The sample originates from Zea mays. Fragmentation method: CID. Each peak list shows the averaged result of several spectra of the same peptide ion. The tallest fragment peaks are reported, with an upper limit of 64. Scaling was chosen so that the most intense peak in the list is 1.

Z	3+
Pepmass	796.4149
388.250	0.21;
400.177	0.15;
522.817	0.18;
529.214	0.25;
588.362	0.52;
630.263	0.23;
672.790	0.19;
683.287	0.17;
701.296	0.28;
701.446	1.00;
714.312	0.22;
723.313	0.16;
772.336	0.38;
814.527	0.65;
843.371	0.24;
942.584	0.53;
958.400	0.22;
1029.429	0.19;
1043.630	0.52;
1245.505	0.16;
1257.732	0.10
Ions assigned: y4 (388.250), y6 (588.362), y7 (701.446), y8 (814.527), y9 (942.584), y10 (1043.630), y12 (1257.732), b4 (400.177), b5 (529.214), b6 (630.263), b7 (701.296), b8 (772.336), b9 (843.371), b10 (958.400), b11 (1029.429), b13 (1245.505), b7-H2O (683.287)
Possible identities:
  DVGQETAAADATDVTQILSLAVAK - almost certain, 99%
PTMs: none
Theoretical neutral mass: 2386.2227 Da
Explained intensity: 89%
Stretches of unproven order: D1-Q4, S19-L20, A21-K24